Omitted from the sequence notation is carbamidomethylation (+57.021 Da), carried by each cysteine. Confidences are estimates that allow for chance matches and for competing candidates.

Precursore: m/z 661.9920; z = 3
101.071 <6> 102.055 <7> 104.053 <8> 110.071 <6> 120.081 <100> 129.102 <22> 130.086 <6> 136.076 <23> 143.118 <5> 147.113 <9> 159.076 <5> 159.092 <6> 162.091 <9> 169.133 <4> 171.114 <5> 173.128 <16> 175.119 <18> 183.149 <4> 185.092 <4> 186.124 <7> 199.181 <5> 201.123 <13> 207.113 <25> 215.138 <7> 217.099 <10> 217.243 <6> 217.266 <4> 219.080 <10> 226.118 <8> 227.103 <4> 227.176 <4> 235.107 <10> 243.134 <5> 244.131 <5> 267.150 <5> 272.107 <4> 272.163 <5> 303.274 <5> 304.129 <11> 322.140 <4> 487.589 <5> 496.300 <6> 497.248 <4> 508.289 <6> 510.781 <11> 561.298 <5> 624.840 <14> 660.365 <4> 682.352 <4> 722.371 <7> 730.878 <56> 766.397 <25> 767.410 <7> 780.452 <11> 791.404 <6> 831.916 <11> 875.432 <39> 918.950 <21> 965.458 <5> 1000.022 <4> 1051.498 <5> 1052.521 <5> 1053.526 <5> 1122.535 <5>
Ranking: {"FSSMAPDLDRLNELGYR": "99%"}
PTMs: none
Molecular formula: C86H134N24O28S
Calculated monoisotopic mass: 1982.9520 Da
Matched intensity: 64%
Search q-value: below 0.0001
Protein: Nesprin-1 (SYNE1, Q8NF91)
Location: 7403-7419
Neutral mass: 1982.954 Da
Residues the ladder does not order: L8-D9, R10-E13, L14-Y16
Peak annotations:
ion	m/z
y1	175.12
y4	508.29
y8++	510.78
y10++	624.84
y11++	682.35
y12++	730.88
y13++	766.40
y14++	831.92
y15++	875.43
y16++	918.95
b2	235.11
b3	322.14
y12-NH3++	722.37
b2-H2O	217.10
b3-H2O	304.13
a2	207.11
internal-LG-CO	143.12
internal-LG	171.11
internal-EL-CO	215.14
internal-SM	219.08
internal-EL	243.13
Imm-E	102.06
Imm-M	104.05
Imm-F	120.08
Imm-Y	136.08

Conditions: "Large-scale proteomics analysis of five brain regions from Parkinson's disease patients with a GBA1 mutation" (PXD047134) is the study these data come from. Organism: Homo sapiens. Conditions of this sample: material: brain tissue; clinical group: idiopathic Parkinson's disease. Enzyme used for proteolysis: trypsin. Mass spectrometer: Q Exactive HF. Fragmentation method: HCD.